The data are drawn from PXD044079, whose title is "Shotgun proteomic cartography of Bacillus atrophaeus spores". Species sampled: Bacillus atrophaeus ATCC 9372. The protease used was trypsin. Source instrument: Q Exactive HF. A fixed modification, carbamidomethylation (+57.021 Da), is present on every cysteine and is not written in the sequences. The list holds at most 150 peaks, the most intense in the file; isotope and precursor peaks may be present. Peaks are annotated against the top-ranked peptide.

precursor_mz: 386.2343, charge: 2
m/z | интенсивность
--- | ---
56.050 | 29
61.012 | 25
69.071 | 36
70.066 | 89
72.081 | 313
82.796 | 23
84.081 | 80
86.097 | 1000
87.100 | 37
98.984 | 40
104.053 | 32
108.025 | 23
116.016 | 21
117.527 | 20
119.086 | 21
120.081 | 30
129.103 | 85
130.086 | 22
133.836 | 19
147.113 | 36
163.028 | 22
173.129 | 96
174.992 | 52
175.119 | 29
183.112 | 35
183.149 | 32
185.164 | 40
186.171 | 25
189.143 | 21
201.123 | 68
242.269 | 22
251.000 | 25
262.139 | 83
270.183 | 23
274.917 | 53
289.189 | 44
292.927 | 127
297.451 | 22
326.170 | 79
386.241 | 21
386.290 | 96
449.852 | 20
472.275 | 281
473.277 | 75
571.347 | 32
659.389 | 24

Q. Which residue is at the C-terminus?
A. K, that is, lysine.

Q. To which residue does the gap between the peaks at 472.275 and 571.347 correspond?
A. The gap amounts to 99.072; the matching residue is valine (V) at residue mass 99.068.

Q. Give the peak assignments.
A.
y1+ 147.113
y2+ 262.139
y4+ 472.275
y5+ 571.347
b2+ 201.123
y1-H2O+ 129.103
y1-NH3+ 130.086
b2-H2O+ 183.112
a2+ 173.129
int PLD 326.170
P immonium 70.066
V immonium 72.081
K-NH3 immonium 84.081
L/I immonium 86.097
L/I immonium 13C 87.100
y4+ 13C 473.277

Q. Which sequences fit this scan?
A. ISVPLDK
Certainty: 0.95